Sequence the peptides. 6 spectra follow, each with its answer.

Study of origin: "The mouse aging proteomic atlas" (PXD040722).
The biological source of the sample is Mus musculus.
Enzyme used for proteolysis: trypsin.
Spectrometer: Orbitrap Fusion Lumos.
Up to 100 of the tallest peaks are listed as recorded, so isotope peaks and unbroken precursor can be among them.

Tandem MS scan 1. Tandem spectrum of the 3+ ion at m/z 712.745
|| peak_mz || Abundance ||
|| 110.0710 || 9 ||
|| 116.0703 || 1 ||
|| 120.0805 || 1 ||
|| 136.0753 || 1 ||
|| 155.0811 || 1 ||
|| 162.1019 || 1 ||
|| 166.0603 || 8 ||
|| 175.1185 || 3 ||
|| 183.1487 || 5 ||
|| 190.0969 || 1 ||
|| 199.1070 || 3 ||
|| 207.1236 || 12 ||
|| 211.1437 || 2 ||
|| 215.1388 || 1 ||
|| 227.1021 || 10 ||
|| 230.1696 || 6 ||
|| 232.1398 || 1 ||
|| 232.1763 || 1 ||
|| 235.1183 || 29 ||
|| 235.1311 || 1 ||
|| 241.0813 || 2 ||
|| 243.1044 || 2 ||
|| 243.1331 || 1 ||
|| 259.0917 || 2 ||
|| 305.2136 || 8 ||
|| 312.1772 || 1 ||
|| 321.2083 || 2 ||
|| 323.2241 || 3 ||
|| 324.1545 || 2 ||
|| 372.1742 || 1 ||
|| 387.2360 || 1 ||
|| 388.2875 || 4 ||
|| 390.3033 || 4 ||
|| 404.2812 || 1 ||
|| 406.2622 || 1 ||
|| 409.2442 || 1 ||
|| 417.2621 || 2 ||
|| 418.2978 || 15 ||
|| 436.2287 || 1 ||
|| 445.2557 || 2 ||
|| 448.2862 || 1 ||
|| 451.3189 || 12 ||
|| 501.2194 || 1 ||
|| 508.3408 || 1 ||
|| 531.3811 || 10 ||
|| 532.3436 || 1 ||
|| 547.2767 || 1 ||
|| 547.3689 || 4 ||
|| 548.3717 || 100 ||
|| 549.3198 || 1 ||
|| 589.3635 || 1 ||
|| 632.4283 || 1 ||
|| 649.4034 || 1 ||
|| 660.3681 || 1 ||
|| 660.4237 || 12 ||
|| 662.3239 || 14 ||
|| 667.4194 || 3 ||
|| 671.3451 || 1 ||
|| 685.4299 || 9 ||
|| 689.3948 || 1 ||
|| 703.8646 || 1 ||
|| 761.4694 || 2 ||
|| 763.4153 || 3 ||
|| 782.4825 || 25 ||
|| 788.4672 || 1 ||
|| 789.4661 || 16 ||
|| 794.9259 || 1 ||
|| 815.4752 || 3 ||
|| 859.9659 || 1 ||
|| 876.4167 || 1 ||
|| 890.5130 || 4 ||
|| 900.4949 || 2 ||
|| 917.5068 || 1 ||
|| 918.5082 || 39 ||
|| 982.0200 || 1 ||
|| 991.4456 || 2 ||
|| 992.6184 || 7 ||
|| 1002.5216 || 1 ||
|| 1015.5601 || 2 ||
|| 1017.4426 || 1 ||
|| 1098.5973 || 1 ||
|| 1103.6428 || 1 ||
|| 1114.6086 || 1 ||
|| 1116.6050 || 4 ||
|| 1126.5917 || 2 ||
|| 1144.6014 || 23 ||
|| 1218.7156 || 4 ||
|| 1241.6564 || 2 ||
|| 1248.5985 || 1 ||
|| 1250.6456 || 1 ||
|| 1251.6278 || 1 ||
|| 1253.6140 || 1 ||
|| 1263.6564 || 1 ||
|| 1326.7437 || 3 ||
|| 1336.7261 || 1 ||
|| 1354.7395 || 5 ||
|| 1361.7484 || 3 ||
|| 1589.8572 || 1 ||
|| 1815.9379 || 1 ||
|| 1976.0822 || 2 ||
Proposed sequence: (tmtpro)-LLEEEPEPLPHPK(tmtpro)
Estimated confidence: confident, 99%
Next best: none
Assignments: y2 at 548.3717, b5 at 918.5082, int PH at 235.1183, y4 at 782.4825, b7 at 1144.6014, b4 at 789.4661, b1 at 418.2978, int PH-CO at 207.1236, y1 at 451.3189, b3 at 660.4237, int EP at 227.1021, b2 at 531.3811, y3 at 685.4299, immonium H at 110.0710, intact tag at 305.2136, y6 at 992.6184, int PL-CO at 183.1487, b9 at 1354.7395, a5 at 890.5130, a1 at 390.3033, y8 at 1218.7156, a7 at 1116.6050, y3-H2O at 667.4194, a9 at 1326.7437, int EP-CO at 199.1070, int PEP at 324.1545, a4 at 761.4694, b5-H2O at 900.4949, int PL at 211.1437, int EE at 259.0917, b6 at 1015.5601, b7-H2O at 1126.5917, int PLPH at 445.2557, b8 at 1241.6564, int EE-H2O at 241.0813, b9-H2O at 1336.7261, y12 2+ at 859.9659, a3 at 632.4283, int LEEE at 501.2194, int LE at 243.1331, int LEE at 372.1742, y5 2+ at 448.2862, int PEPLPH at 671.3451, int LE-CO at 215.1388, y7-H2O at 1103.6428, b11 2+ at 794.9259

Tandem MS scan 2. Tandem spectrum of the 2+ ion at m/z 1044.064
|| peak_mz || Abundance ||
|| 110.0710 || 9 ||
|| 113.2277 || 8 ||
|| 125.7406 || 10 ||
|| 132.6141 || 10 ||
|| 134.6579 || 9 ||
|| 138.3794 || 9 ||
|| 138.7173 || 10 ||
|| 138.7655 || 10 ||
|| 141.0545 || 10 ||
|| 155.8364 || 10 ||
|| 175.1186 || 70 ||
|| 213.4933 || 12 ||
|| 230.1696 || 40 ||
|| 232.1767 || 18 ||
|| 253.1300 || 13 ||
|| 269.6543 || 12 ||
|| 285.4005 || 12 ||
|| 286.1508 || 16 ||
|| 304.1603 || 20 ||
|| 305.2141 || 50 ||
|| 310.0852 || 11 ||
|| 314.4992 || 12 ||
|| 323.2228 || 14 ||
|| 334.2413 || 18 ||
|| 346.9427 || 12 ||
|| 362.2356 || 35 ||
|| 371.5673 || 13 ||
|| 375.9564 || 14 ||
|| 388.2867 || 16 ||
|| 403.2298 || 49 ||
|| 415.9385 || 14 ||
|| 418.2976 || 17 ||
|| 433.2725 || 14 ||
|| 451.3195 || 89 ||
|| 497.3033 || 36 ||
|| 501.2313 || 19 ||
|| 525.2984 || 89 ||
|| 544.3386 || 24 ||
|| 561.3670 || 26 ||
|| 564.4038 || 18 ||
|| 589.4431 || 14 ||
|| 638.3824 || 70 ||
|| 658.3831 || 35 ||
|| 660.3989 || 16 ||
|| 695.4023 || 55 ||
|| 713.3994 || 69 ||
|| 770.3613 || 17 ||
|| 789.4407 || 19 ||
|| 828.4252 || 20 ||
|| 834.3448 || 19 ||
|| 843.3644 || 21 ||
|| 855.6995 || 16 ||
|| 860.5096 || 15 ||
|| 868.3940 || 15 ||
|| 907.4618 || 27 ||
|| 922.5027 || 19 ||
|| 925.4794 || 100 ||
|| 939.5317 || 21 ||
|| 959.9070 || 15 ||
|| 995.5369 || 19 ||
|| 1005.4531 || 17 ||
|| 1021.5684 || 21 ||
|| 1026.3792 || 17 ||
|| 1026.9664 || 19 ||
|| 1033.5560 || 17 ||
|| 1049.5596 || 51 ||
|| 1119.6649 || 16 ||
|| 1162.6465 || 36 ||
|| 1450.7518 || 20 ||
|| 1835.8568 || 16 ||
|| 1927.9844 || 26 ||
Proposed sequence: [+304.2071]-GYLGPEQLPDC[+45.9877]LK[+304.2071]
Estimated confidence: probable, 90%
Next best: none
Assignments: y5 at 925.4794, b2 at 525.2984, y1 at 451.3195, b3 at 638.3824, y3 at 713.3994, b4 at 695.4023, b7 at 1049.5596, intact tag at 305.2141, a2 at 497.3033, b8 at 1162.6465, b1 at 362.2356, y5-H2O at 907.4618, a7 at 1021.5684, y4 at 828.4252, a1 at 334.2413, y2 at 564.4038

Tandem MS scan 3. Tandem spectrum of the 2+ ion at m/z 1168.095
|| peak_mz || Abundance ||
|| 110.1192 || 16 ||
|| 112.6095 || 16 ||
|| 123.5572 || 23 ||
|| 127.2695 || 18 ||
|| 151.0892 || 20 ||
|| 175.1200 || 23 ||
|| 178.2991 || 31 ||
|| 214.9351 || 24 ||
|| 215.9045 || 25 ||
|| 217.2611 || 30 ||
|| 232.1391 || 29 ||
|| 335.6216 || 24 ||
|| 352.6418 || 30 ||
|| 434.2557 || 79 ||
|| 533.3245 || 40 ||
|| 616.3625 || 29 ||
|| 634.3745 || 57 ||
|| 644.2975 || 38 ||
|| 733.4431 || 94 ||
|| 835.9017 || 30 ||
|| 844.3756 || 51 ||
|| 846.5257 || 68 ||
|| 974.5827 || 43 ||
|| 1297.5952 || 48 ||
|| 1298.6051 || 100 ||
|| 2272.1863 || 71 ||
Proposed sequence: (tmtpro)-EVTVIQPLQDAEAM(ox)EEGR
Estimated confidence: probable, 90%
Next best: none
Assignments: b4 at 733.4431, b1 at 434.2557, b5 at 846.5257, b3 at 634.3745, y8-CH4SO at 844.3756, y12-CH4SO at 1297.5952, b6 at 974.5827, b2 at 533.3245, y6-CH4SO at 644.2975, b3-H2O at 616.3625, y2 at 232.1391, y1 at 175.1200

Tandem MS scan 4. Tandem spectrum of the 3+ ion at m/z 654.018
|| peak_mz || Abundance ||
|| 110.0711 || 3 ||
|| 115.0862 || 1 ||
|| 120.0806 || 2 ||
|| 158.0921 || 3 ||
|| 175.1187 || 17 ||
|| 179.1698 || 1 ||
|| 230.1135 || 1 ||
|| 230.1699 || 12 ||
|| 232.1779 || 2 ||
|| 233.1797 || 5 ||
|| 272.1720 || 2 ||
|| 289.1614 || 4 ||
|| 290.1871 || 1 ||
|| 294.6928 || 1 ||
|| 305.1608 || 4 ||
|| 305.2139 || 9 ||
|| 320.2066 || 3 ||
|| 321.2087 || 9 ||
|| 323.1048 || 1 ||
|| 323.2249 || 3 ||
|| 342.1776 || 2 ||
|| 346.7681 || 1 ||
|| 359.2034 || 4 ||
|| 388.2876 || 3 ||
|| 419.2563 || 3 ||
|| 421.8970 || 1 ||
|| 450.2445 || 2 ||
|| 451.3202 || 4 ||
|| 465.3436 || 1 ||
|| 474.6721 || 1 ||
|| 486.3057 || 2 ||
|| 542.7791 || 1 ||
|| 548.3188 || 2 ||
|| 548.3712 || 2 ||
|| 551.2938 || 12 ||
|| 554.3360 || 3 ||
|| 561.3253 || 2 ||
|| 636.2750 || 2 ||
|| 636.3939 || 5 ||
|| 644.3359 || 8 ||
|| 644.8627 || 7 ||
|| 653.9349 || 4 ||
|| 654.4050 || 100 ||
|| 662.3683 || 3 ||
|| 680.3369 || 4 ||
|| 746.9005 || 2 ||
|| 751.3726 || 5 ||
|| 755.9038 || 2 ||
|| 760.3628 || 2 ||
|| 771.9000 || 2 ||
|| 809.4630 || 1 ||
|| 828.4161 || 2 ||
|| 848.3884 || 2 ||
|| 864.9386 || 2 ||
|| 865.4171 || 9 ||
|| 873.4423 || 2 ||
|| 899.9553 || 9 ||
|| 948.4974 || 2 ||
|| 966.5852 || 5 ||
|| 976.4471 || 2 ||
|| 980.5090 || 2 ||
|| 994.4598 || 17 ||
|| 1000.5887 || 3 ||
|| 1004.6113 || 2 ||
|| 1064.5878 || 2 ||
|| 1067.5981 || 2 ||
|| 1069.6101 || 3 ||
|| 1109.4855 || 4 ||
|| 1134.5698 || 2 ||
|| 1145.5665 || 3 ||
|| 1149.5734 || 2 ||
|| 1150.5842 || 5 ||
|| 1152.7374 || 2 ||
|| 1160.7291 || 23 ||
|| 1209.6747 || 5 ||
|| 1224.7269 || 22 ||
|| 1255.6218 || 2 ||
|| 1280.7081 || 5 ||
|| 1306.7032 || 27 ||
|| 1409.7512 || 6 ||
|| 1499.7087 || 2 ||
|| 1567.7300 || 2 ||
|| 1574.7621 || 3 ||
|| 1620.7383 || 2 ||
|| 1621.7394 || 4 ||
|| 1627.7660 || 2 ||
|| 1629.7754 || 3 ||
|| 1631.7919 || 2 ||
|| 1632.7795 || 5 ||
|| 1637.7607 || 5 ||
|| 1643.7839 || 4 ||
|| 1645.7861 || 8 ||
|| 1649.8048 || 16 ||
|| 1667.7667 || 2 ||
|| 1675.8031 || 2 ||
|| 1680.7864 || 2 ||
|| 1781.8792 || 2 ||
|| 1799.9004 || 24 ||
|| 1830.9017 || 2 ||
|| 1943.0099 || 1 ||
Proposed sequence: (tmtpro)-NK(tmtpro)DENAETQFR
Estimated confidence: confident, 99%
Next best: none
Assignments: y1 at 175.1187, y8 at 994.4598, y4 at 551.2938, y7 at 865.4171, intact tag at 305.2139, b7 at 1409.7512, b6 at 1280.7081, b5 at 1209.6747, y6 at 751.3726, b3 at 966.5852, y5 at 680.3369, y9 at 1109.4855, y2-NH3 at 305.1608, y1-NH3 at 158.0921, b1 at 419.2563, y3 at 450.2445, b8-H2O 2+ at 746.9005, immonium F at 120.0806, b4 2+ at 548.3188, y7-NH3 at 848.3884, y8-H2O at 976.4471, b8 2+ at 755.9038

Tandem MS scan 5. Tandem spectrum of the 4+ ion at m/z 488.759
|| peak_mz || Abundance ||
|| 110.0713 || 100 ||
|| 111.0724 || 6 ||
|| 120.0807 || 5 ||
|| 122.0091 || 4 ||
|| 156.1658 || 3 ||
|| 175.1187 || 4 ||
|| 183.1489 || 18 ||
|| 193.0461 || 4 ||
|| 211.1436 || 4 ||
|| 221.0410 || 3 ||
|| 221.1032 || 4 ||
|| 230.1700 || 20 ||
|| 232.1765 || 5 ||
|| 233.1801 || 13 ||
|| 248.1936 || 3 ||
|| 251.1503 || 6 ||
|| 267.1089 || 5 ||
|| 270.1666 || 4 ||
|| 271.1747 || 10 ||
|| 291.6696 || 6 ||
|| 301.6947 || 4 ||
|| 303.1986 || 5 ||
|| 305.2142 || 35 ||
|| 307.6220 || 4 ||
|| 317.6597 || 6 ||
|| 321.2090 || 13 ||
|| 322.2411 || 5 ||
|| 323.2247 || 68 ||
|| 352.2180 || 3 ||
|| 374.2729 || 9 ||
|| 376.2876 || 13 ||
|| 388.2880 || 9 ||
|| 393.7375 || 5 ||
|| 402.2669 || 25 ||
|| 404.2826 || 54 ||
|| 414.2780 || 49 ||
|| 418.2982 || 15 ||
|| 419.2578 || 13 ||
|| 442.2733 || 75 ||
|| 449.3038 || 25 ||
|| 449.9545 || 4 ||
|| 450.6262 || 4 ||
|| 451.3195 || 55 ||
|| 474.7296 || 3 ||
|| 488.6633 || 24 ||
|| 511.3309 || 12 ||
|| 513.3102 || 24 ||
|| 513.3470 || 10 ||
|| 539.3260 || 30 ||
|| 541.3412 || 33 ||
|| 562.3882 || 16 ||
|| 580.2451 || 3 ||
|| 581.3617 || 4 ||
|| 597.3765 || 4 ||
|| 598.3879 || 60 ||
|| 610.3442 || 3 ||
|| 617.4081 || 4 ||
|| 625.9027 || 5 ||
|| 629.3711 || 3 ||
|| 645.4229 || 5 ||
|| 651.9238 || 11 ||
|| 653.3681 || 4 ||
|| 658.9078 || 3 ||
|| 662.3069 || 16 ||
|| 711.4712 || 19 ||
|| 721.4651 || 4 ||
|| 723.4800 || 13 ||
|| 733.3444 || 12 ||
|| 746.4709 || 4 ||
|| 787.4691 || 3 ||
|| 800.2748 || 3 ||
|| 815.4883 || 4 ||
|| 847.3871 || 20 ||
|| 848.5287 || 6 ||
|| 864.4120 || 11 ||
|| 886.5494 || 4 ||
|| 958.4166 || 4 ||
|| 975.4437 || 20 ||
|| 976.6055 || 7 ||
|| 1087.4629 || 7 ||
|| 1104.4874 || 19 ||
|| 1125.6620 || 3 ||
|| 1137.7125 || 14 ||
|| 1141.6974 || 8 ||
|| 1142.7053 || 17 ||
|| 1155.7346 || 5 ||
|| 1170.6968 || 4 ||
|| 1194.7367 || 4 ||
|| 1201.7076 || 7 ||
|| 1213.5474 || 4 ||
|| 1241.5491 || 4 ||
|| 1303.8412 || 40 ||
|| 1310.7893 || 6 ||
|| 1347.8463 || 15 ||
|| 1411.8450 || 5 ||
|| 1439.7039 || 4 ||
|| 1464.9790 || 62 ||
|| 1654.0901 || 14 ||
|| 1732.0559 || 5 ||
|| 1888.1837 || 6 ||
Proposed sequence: [+304.2071]-HAC[+45.9877]ANQEHIFK[+304.2071]
Estimated confidence: probable, 90%
Next best: none
Assignments: immonium H at 110.0713, b1 at 442.2733, y2 at 598.3879, y1 at 451.3195, a1 at 414.2780, intact tag at 305.2142, b2 at 513.3102, b5 at 847.3871, b6 at 975.4437, y3 at 711.4712, b7 at 1104.4874, b3 at 662.3069, b4 at 733.3444, b7-NH3 at 1087.4629, y4 at 848.5287, immonium F at 120.0807, b8 at 1241.5491, y9 at 1439.7039, a8 at 1213.5474, y2-NH3 at 581.3617, b6-NH3 at 958.4166, y7 2+ at 610.3442

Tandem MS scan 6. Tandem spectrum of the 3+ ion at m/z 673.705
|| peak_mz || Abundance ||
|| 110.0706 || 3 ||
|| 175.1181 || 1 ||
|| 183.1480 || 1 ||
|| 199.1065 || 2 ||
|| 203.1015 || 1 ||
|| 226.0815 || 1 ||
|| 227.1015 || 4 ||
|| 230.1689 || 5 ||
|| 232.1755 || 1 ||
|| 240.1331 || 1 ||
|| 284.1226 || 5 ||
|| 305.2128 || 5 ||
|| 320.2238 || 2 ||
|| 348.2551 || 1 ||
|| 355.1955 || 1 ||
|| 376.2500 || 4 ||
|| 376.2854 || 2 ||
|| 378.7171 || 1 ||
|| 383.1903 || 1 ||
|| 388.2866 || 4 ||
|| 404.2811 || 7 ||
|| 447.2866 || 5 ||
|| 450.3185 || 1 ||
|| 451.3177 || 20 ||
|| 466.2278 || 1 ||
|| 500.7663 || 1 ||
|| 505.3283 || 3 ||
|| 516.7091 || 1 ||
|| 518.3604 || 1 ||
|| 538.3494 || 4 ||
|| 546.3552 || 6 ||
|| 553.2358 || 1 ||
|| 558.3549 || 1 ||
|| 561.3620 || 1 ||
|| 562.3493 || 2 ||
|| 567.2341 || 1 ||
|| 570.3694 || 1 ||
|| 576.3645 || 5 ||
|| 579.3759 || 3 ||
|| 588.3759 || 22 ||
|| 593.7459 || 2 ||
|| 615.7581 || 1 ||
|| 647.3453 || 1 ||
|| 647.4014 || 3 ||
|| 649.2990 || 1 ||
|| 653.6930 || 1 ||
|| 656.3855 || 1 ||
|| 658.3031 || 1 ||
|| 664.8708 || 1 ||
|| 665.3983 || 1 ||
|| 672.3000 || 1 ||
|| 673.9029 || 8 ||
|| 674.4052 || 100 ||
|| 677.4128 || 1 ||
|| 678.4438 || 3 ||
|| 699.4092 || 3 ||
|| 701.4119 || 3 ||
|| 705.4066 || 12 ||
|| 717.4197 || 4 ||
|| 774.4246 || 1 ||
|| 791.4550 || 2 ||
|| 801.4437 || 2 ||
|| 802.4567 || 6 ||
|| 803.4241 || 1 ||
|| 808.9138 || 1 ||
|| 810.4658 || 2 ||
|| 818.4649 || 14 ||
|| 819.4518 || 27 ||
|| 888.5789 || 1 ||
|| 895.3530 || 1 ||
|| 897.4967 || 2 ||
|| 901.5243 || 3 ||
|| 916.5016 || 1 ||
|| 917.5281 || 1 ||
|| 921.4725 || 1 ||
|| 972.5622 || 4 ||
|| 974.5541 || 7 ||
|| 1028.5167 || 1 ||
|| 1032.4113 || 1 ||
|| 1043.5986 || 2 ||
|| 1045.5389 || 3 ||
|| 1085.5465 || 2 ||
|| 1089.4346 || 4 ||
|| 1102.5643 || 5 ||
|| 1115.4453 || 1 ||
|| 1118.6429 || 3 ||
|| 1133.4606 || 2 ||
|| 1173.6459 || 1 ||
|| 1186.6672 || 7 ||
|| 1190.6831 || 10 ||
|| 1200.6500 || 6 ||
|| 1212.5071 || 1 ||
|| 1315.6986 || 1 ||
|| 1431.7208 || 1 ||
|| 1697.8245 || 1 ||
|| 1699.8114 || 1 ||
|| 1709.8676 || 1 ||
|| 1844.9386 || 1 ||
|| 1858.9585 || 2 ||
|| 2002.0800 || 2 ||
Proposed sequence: (tmtpro)-VTAENPEGVTEHK(tmtpro)
Estimated confidence: confident, 99%
Next best: none
Assignments: b5 at 819.4518, y2 at 588.3759, y1 at 451.3177, y4 at 818.4649, b4 at 705.4066, y6 at 974.5541, b1 at 404.2811, y8 at 1200.6500, intact tag at 305.2128, b3 at 576.3645, int PEG at 284.1226, b8 at 1102.5643, y3 at 717.4197, int PE at 227.1015, immonium H at 110.0706, b2 at 505.3283, y3-H2O at 699.4092, b7 at 1045.5389, b8-NH3 at 1085.5465, a5 at 791.4550, int PE-CO at 199.1065, a1 at 376.2854, b5-H2O at 801.4437, b7-NH3 at 1028.5167, b11 at 1431.7208, int PEGV at 383.1903, b6 at 916.5016, y5 at 917.5281, b3-H2O at 558.3549, y2-H2O at 570.3694, a4 at 677.4128